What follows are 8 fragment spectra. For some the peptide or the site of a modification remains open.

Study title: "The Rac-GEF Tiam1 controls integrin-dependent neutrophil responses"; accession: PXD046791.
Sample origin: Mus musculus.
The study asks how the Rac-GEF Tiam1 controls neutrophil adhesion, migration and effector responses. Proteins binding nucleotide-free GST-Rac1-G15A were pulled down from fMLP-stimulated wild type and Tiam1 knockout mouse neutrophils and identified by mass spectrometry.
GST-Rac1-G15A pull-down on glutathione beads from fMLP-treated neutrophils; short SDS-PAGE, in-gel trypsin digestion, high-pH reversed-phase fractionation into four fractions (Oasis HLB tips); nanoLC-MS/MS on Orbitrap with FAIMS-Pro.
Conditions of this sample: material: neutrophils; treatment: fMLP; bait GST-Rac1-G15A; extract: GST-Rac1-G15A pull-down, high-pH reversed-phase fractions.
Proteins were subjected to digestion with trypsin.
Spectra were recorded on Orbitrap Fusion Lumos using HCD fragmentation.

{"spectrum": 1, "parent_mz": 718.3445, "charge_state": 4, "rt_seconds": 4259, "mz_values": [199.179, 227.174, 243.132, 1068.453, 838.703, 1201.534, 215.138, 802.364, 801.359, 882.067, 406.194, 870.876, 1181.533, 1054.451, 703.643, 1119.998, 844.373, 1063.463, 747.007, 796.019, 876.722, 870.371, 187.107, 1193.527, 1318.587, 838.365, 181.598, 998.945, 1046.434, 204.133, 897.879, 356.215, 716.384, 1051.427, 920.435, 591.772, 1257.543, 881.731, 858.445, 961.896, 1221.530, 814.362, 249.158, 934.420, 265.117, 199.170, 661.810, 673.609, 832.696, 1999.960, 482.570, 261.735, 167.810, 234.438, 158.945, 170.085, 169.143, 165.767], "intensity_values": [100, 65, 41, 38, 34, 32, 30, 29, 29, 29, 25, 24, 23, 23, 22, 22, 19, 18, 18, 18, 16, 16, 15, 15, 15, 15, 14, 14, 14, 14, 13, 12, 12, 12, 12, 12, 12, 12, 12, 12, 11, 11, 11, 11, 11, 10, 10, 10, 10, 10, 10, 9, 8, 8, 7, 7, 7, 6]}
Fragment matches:
  199.179 a2
  227.174 b2
  243.132 internal LE
  1068.453 y8
  1201.534 y18++
  215.138 internal LE-CO
  801.359 y18+++
  882.067 y20+++
  406.194 internal LEY
  870.876 y13++ 13C
  1181.533 y9
  1054.451 y16-H2O++
  1119.998 y17++
  844.373 y19+++
  1063.463 y16++
  747.007 y17+++
  870.371 y13++
  187.107 y1-NH3
  1318.587 y10
  998.945 y15++
  204.133 y1
  356.215 internal LLE
  1051.427 y8-NH3
  1257.543 y19-NH3++
  934.420 y14++
Likeliest peptide: LLLEYLEEKYEEHLYERDEGDK[Carbamidomethyl]
Reliability: 0.75
Competing matches: something unlisted (confidence 0.25)
Measured neutral mass: 2869.349 Da

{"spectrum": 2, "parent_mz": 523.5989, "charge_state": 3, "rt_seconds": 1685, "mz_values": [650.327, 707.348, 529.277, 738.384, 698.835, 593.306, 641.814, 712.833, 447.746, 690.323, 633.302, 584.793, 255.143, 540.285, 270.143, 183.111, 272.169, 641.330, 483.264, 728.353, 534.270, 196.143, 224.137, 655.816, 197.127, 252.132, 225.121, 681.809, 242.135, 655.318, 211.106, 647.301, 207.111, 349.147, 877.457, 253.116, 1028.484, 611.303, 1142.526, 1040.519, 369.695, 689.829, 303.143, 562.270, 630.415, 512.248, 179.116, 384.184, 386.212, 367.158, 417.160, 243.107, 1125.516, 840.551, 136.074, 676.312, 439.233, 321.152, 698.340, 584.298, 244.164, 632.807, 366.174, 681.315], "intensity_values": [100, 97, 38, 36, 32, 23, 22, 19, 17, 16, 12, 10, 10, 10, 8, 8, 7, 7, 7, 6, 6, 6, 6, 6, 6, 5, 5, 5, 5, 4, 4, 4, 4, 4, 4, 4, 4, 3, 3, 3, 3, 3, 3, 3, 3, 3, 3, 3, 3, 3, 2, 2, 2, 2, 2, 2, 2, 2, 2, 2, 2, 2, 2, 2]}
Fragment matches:
  650.327 y11++
  707.348 y12++
  529.277 y9++
  738.384 y7
  698.835 y12-NH3++
  593.306 y10++
  641.814 y11-NH3++
  447.746 y8++
  584.793 y10-NH3++
  255.143 y2-NH3
  540.285 y5
  270.143 b2
  272.169 y2
  641.330 y6
  483.264 y4
  252.132 b2-H2O
  242.135 y4++
  877.457 y8-NH3
  253.116 b2-NH3
  1040.519 y9-NH3
  369.695 y7++
  562.270 internal NQYR
  384.184 b3
  386.212 y3
  367.158 b3-NH3
  243.107 internal NQ
  136.074 immonium Y
  439.233 y8-NH3++
  698.340 y12-H2O++
  584.298 y10-H2O++
  366.174 b3-H2O
Likeliest peptide: [Acetyl]-LNNQYRPTGPNPR
Reliability: 0.80
Competing matches: something unlisted (confidence 0.20)
Measured neutral mass: 1567.775 Da

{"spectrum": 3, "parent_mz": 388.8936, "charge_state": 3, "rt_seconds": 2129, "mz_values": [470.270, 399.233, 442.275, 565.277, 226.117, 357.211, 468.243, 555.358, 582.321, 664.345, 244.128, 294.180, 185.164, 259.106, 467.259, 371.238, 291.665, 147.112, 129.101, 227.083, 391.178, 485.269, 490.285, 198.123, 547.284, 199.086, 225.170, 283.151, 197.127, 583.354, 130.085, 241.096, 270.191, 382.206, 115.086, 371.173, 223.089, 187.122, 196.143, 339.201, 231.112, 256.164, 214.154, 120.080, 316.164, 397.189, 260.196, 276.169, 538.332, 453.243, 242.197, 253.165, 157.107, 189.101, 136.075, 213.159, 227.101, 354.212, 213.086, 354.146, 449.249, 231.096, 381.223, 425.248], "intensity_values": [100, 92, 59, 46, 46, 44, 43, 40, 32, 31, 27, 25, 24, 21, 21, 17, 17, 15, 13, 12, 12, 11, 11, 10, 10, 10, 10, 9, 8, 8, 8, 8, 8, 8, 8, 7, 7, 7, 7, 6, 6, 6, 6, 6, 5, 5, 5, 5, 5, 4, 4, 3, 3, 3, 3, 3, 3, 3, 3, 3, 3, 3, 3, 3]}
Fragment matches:
  470.270 b4
  399.233 b3
  442.275 a4
  226.117 y2-H2O
  357.211 y3
  468.243 y4-NH3
  555.358 a5
  582.321 y5
  244.128 y2
  467.259 y4-H2O
  371.238 a3
  291.665 y5++
  147.112 y1
  129.101 y1-H2O
  485.269 y4
  283.151 y5-NH3++
  583.354 b5
  130.085 y1-NH3
  270.191 b2
  382.206 b3-NH3
  339.201 y3-H2O
  453.243 b4-NH3
  242.197 a2
  253.165 b2-NH3
  227.101 y2-NH3
  381.223 b3-H2O
Likeliest peptide: RIEAIPQID[Dehydrated]K
Reliability: 0.90
Molecular formula: C52H89N15O15; Measured neutral mass: 1163.659 Da

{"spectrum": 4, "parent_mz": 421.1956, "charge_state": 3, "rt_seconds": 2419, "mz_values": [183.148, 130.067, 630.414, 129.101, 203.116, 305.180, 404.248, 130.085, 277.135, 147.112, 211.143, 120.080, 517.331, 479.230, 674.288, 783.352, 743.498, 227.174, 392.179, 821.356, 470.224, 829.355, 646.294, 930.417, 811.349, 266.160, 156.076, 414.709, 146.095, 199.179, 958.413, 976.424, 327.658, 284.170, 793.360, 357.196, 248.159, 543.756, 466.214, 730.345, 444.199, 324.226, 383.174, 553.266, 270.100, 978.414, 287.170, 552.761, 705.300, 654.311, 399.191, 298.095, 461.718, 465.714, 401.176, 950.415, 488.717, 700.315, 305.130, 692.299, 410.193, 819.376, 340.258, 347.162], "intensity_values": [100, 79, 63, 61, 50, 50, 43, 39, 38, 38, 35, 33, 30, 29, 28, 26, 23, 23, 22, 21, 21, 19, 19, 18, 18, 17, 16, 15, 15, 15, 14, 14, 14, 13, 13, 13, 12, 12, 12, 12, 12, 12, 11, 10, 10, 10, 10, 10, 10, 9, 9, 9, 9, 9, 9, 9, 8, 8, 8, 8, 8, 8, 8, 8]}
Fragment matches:
  130.067 a1
  129.101 y1-H2O
  130.085 y1-NH3
  277.135 a2
  147.112 y1
  120.080 immonium F
  479.230 y7++
  470.224 y7-H2O++
  266.160 y2-H2O
  414.709 y6++
  284.170 y2
  357.196 y5++
  543.756 y8-H2O++
  444.199 y3
  553.266 y8++ 13C
  978.414 b7
  552.761 y8++
  705.300 b5
  401.176 internal EDR
  950.415 a7
  305.130 b2
Likeliest peptide: [Delta:H(2)C(2)]-MFEDRLC[Carbamidomethyl]HK
Reliability: 0.85
Competing matches: something unlisted (confidence 0.15)
Measured neutral mass: 1260.565 Da

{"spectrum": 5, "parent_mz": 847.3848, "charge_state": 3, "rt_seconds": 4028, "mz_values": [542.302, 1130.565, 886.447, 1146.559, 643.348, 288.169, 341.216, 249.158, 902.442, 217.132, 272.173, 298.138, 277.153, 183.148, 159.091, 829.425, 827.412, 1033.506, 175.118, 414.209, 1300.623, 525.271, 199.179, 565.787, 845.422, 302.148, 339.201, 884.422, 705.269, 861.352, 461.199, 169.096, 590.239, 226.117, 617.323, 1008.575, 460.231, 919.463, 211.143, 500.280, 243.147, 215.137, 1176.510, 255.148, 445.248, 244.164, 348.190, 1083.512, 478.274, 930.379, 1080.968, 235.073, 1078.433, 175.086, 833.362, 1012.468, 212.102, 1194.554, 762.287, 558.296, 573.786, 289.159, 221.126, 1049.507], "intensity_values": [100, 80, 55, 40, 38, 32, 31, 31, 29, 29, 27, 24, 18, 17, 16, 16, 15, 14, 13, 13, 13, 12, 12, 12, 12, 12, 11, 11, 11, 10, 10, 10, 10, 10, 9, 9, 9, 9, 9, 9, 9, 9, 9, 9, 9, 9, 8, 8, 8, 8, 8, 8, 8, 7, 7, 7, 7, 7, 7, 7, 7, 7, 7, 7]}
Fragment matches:
  542.302 y5
  1130.565 y10
  886.447 y8
  643.348 y6
  288.169 a2
  298.138 internal PAE
  183.148 internal LP-CO
  159.091 immonium W
  829.425 y7
  1033.506 y9
  175.118 y1
  525.271 y5-NH3
  565.787 y10++
  302.148 internal PFG
  705.269 internal PAEYED
  461.199 internal PAEY
  169.096 internal PA
  590.239 internal PAEYE
  211.143 internal LP
  1176.510 b10
  445.248 y4
  235.073 internal SM[Oxidation]
  175.086 a1
  289.159 y2
Likeliest peptide: W[Oxidation]LPAEYEDGVSM[Oxidation]PFGWTPGVNR
Reliability: 0.30
Competing matches: WLP[Oxidation]AEYEDGVSM[Oxidation]PFGWTPGVNR (confidence 0.05); something unlisted (confidence 0.65)
Too few site-determining ions to place the modification firmly.
Measured neutral mass: 2539.133 Da

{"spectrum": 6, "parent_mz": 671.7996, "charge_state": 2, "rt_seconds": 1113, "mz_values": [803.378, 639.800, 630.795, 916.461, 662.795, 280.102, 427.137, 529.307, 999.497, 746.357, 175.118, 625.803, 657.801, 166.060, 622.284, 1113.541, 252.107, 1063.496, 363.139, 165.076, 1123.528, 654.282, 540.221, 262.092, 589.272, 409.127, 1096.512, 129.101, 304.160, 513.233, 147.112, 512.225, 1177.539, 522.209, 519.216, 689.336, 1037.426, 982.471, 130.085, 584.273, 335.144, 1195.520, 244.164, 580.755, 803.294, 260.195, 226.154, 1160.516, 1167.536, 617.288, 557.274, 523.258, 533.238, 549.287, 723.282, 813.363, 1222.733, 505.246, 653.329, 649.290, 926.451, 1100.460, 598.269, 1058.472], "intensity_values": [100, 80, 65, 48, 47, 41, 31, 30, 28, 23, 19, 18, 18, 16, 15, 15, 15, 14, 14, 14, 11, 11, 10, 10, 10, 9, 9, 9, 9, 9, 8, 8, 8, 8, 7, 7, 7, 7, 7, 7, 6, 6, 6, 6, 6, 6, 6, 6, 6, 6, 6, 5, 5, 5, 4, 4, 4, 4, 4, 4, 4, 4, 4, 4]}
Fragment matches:
  803.378 y7
  639.800 precursor-CH4SO++
  916.461 y8
  662.795 precursor-H2O++
  280.102 b2
  427.137 b3
  529.307 y4
  999.497 y9-CH4SO
  746.357 y6
  175.118 y1
  166.060 b1
  1113.541 y10-CH4SO
  252.107 a2
  1063.496 y9
  363.139 b3-CH4SO
  540.221 b4
  262.092 b2-H2O
  589.272 y10++
  409.127 b3-H2O
  304.160 y2
  512.225 a4
  1177.539 y10
  522.209 b4-H2O
  689.336 y5
  580.755 y10-NH3++
  226.154 internal PK
  1160.516 y10-NH3
  557.274 y10-CH4SO++
Likeliest peptide: [Formyl]-HNM[Oxidation]LGGC[Carbamidomethyl]PKER
Reliability: 0.90
Molecular formula: C53H87N19O18S2; Measured neutral mass: 1341.585 Da

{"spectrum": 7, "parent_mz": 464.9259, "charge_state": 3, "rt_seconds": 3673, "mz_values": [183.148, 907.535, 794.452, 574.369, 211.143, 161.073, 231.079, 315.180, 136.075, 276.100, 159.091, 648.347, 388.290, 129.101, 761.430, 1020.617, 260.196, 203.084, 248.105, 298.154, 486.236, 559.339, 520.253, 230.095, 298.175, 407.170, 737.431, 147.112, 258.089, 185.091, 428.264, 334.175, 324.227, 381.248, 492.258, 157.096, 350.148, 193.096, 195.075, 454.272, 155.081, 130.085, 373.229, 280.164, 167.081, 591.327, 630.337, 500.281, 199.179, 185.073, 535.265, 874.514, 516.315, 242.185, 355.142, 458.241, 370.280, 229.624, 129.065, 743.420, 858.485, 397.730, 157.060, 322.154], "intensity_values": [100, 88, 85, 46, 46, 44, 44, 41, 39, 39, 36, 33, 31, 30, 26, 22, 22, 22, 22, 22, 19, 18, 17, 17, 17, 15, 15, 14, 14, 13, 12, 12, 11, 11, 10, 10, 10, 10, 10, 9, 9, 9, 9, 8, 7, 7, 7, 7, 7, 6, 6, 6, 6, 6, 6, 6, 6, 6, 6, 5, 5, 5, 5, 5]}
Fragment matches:
  183.148 internal PI-CO
  907.535 y7
  794.452 y6
  574.369 y4
  211.143 internal PI
  161.073 a1
  315.180 internal WK
  136.075 immonium Y
  276.100 b2
  159.091 immonium W
  388.290 y3
  129.101 y1-H2O
  1020.617 y8
  260.196 y2
  248.105 a2
  486.236 b4
  559.339 y9++
  520.253 internal LGYW
  298.175 internal SPI
  407.170 internal GYW
  737.431 y5
  147.112 y1
  258.089 b2-H2O
  185.091 internal SP
  428.264 internal WKI
  334.175 internal LGY
  324.227 internal PIL
  381.248 internal PILG
  157.096 internal SP-CO
  350.148 internal YW
  454.272 y7++
  130.085 y1-NH3
  373.229 y9+++
  280.164 internal SPI-H2O
  167.081 internal SP-H2O
  591.327 internal YWKI
  535.265 internal GYWK
  242.185 y2-H2O
  355.142 b3-H2O
  458.241 a4
  370.280 y3-H2O
  397.730 y6++
  322.154 internal YW-CO
Likeliest peptide: M[Carbamidomethyl]SPILGYWKIK
Reliability: 0.45
Competing matches: [Carbamidomethyl]-MSPILGYWKIK (confidence 0.30); something unlisted (confidence 0.25)
Too few site-determining ions to place the modification firmly.
Measured neutral mass: 1391.756 Da

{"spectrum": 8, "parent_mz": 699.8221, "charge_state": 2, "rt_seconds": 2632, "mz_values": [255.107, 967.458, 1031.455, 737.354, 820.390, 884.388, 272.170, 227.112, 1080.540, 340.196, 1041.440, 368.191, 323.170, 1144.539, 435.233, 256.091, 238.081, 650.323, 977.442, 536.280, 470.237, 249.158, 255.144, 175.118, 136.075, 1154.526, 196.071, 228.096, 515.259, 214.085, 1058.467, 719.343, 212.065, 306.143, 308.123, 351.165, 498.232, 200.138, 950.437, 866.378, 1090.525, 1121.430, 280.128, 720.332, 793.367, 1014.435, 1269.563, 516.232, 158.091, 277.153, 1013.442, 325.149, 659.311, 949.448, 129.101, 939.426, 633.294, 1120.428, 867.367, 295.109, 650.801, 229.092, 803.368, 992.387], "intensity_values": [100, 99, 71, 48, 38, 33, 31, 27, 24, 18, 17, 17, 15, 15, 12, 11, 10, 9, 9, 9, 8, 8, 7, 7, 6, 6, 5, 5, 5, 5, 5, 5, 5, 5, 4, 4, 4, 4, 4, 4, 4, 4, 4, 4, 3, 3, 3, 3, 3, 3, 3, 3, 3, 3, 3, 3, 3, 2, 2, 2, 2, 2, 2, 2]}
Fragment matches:
  255.107 b2
  967.458 y8-CH4SO
  1031.455 y8
  737.354 y6
  820.390 y7-CH4SO
  884.388 y7
  272.170 y2
  227.112 a2
  1080.540 y9-CH4SO
  340.196 a3
  368.191 b3
  1144.539 y9
  435.233 y3
  238.081 b2-NH3
  650.323 y5
  536.280 y4
  255.144 y2-NH3
  175.118 y1
  136.075 immonium Y
  515.259 b4
  719.343 y6-H2O
  351.165 b3-NH3
  498.232 b4-NH3
  866.378 y7-H2O
  720.332 y6-NH3
  1014.435 y8-NH3
  516.232 y8++
  158.091 y1-NH3
  1013.442 y8-H2O
  633.294 y5-NH3
  867.367 y7-NH3
  295.109 internal FM[Oxidation]
Likeliest peptide: [Delta:H(2)C(2)]-NNIFM[Oxidation]SNTYPR
Reliability: 0.80
Competing matches: something unlisted (confidence 0.20)
Measured neutral mass: 1397.630 Da